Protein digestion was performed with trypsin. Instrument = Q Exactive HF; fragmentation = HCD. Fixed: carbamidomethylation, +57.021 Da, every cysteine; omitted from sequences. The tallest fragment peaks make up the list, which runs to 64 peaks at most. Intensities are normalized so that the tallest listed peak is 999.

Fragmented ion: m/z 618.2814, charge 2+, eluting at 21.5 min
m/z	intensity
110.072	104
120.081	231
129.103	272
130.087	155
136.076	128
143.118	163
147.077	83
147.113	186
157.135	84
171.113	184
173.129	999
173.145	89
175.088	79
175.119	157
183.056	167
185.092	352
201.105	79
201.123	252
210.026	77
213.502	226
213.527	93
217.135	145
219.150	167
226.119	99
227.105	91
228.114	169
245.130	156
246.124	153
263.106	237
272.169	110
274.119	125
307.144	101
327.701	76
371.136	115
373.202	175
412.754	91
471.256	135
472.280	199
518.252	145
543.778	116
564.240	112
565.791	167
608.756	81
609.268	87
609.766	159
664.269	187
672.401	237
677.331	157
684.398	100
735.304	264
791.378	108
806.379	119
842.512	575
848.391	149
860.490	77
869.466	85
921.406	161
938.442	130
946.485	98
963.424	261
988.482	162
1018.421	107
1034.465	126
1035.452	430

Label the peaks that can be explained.
mz,ion
147.113,y1
307.144,y2
564.240,y4
677.331,y5
806.379,y6
921.406,y7
1035.452,y8
201.123,b2
129.103,y1-H2O
130.087,y1-NH3
1018.421,y8-NH3
173.129,a2
609.268,parent-H2O++
609.766,parent-NH3++

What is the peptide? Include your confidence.
SINDELEQCK, 99%

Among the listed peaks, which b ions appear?
b2.

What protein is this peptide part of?
Sarcolemma associated protein a isoform X1 (slmapa, A0ACD6B800), residues 796 to 805.

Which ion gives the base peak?
Ion: a2. m/z: 173.129. Corresponds to the first 2 residues (SI), charge 1+, minus CO.